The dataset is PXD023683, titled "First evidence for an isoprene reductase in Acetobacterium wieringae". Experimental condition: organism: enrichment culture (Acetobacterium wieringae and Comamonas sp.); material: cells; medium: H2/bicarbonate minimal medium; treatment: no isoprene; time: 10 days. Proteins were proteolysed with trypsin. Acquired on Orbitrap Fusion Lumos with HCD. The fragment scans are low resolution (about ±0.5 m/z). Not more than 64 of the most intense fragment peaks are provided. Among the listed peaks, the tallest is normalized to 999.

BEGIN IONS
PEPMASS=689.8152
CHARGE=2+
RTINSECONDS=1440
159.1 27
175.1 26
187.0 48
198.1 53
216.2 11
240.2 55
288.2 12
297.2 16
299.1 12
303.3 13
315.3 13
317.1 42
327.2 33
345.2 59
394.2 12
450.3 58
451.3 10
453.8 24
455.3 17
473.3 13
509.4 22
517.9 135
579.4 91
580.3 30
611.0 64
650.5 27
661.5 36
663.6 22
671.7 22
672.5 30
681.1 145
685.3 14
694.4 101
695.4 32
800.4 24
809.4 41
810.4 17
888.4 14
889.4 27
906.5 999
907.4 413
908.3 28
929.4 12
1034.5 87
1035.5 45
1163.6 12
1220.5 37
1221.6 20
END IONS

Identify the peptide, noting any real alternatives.
GTGEKPDDEFGAR, 99%

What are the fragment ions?
159.1 → b2
175.1 → y1
198.1 → b3-H2O
317.1 → a4
327.2 → b4-H2O
345.2 → b4
450.3 → y4
451.3 → y4 isotope
453.8 → y8++
455.3 → b5-H2O
473.3 → b5
517.9 → y9++
579.4 → y5
580.3 → y5 isotope
611.0 → y11++
661.5 → y12++
681.1 → precursor-H2O++
685.3 → b7
694.4 → y6
695.4 → y6 isotope
800.4 → b8
809.4 → y7
810.4 → y7 isotope
888.4 → y8-H2O
889.4 → y8-NH3
906.5 → y8
907.4 → y8 isotope
929.4 → b9
1034.5 → y9
1035.5 → y9 isotope
1220.5 → y11
1221.6 → y11 isotope